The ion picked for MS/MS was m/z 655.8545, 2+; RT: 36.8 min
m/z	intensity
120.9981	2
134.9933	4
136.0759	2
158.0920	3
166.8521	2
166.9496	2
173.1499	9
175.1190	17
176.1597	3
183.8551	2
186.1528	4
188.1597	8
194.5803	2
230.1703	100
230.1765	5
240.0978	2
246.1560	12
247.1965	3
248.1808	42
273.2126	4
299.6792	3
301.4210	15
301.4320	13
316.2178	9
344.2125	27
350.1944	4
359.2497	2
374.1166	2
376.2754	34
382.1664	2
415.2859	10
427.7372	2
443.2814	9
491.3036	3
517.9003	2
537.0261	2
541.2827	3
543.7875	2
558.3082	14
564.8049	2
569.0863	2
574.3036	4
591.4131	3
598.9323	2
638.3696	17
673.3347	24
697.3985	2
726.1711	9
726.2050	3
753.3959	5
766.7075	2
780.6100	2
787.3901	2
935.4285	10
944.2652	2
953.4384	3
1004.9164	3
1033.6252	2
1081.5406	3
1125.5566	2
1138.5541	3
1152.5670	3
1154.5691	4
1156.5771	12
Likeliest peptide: (+229.16)-NVDDFDK(+229.16)
Probability correct: 99%
Lower-ranked matches: n/a
Theoretical neutral mass: 1309.6920 Da
Intensity explained: 52%
Bond coverage: 6 of 6
Protein: Coiled-coil domain-containing protein 141 (Ccdc141, E9Q8Q6)
Location: 993-999
Taxon: Mus musculus
Neutral mass: 1309.694 Da
Annotated peaks:
* 230.17 = intact tag
* 316.22 = a1
* 344.21 = b1
* 359.25 = y1-NH3
* 376.28 = y1
* 415.29 = a2
* 443.28 = b2
* 491.30 = y2
* 541.28 = b3-NH3
* 558.31 = b3
* 638.37 = y3
* 673.33 = b4
* 753.40 = y4
* 935.43 = b6

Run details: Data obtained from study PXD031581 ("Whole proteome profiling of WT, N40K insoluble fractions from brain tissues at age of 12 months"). Origin (species): Mus musculus. Sample details: run type: fraction series; material: hippocampus; time: 12 months of age; extract: RIPA-insoluble fraction (8 M urea, 2% SDS); tmt mix: wild type and N40K transgenic; fraction: 30. Digested with trypsin. Instrument: Q Exactive HF, HCD.